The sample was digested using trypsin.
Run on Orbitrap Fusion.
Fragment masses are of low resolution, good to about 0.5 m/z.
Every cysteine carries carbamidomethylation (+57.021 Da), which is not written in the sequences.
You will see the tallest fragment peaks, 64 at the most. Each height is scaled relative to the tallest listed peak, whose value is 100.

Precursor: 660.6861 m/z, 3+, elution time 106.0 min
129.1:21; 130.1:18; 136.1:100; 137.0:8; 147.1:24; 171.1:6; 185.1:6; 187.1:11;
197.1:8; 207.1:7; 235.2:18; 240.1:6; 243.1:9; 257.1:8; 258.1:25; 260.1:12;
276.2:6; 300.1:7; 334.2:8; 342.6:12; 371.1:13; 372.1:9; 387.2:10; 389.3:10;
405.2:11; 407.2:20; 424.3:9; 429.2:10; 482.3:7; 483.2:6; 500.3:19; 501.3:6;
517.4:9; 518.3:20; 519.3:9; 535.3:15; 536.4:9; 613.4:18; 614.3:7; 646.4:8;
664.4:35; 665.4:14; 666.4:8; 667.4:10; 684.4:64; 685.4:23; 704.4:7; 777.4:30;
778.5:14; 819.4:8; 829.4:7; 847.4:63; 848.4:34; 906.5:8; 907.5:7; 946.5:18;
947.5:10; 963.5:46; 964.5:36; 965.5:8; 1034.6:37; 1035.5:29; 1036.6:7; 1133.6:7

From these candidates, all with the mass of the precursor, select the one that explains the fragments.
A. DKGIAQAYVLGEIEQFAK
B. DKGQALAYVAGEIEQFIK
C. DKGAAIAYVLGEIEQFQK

B - DKGQALAYVAGEIEQFIK.

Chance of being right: 0.99
What each peak is: 147.1 = y1, 260.1 = y2, 407.2 = y3, 535.3 = y4, 664.4 = y5, 777.4 = y6, 906.5 = y7, 963.5 = y8, 1034.6 = y9, 1133.6 = y10, 429.2 = b4, 500.3 = b5, 613.4 = b6, 847.4 = b8, 424.3 = b8++, 946.5 = b9, 129.1 = y1-H2O, 243.1 = y2-NH3, 646.4 = y5-H2O, 667.4 = b7-NH3, 829.4 = b8-H2O, 819.4 = a8, 389.3 = y3-H2O or y6++, 684.4 = b7 or y12++, 136.1 = imm. Y, 501.3 = b5 isotope, 614.3 = b6 isotope, 665.4 = y5 isotope, 778.5 = y6 isotope, 848.4 = b8 isotope, 947.5 = b9 isotope, 964.5 = y8 isotope, 1035.5 = y9 isotope